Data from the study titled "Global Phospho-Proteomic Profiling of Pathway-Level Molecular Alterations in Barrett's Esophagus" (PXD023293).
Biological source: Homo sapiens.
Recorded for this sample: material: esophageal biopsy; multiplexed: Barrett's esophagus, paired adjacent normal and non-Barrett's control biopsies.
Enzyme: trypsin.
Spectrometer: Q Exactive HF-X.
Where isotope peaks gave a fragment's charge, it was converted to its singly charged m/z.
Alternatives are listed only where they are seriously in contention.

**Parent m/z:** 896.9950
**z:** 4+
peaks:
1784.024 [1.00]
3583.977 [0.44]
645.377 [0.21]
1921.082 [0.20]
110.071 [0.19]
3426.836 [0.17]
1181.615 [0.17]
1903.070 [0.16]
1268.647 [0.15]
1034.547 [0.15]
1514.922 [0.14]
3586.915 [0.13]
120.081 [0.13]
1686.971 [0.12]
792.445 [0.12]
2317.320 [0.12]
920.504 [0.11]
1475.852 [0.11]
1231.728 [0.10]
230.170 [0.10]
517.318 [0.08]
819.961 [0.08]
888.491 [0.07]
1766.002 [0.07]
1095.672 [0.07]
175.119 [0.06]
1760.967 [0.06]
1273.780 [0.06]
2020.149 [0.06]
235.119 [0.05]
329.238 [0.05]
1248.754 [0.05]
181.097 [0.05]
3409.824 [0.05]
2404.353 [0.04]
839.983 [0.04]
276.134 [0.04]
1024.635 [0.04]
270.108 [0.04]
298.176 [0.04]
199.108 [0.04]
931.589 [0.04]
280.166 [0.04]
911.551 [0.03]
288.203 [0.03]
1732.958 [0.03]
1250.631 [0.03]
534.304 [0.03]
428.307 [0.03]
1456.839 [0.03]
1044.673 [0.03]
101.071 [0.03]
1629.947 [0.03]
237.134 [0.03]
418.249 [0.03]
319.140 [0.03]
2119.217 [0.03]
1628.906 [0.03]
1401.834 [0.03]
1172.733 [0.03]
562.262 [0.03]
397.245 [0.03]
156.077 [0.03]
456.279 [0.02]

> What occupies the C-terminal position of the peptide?
Arginine, written R.

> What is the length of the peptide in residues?
A total of 28 residues.

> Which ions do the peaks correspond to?
175.119: y1 +R; 931.589: y6; 1044.673: y7 +L; 1172.733: y8 +Q; 1273.780: y9 +T; 1401.834: y10 +Q; 1514.922: y11 +L; 1629.947: y12 +D; 1686.971: y13 +G; 1784.024: y14 +P; 1921.082: y15 +H; 2020.149: y16 +V; 2119.217: y17 +V; 2317.320: y19 +PT; 2404.353: y20 +S; 418.249: b2 +[TMT6plex]-TS; 517.318: b3 +V; 645.377: b4 +Q; 792.445: b5 +F; 920.504: b6 +Q; 1034.547: b7 +N; 1181.615: b8 +F; 1268.647: b9 +S; 1766.002: y14-H2O; 1903.070: y15-H2O; 1250.631: b9-H2O; 181.097: internal-PT-H2O; 199.108: internal-PT; 235.119: internal-HP; 237.134: internal-VH; 270.108: internal-PGD; 276.134: internal-QF; 280.166: internal-PTV-H2O; 298.176: internal-PTV; 397.245: internal-PTVV; 534.304: internal-PTVVH; 101.071: immonium Q; 110.071: immonium H; 120.081: immonium F; 230.170: cleaved tag

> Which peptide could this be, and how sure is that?
[TMT6plex]-TSVQFQNFSPTVVHPGDLQTQLAVQTK[TMT6plex]R
Match probability: 99%

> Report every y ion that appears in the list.
y1, y6, y7, y8, y9, y10, y11, y12, y13, y14, y15, y16, y17, y19 and y20.